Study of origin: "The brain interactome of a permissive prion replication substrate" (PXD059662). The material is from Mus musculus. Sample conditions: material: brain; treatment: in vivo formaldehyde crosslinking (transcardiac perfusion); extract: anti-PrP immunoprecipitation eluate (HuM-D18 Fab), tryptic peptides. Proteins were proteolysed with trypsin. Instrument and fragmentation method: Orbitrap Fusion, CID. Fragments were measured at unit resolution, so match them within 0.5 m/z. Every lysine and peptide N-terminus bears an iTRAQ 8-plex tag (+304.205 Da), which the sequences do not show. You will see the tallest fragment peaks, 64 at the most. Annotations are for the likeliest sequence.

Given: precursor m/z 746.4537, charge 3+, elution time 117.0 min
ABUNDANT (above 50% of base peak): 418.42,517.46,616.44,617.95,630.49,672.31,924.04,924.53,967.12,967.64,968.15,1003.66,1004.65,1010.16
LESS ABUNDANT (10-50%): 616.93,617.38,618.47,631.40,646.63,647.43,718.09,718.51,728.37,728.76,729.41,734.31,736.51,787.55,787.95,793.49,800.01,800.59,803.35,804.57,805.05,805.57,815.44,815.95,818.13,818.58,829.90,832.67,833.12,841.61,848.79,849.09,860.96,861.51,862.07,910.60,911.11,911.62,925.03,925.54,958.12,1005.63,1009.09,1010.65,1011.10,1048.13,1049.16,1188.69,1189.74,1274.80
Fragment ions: 793.49 y6, 1003.66 y8 +PI, 718.51 y9 2+ +K, 804.57 y11 2+ +N[Deamidated]G, 860.96 y12 2+ +I, 910.60 y13 2+ +V, 418.42 b1 +L, 517.46 b2 +V, 630.49 b3 +I, 617.95 b6 2+ +N[Deamidated]GK, 967.64 b12 2+, 631.40 b3 M+1, 1004.65 y8 M+1
Best match: LVIN[Deamidated]GKPITIFQER
Assignment confidence: strong
Competing matches: none close
Calculated mass: 2236.3405 Da
Error: -0.5 ppm
Share of listed intensity explained: 31%
Cleavages seen: 7 of 13
Observed mass: 2236.339 Da
Order taken from the database: N4-G5, P7-I8, T9-Q12, E13-R14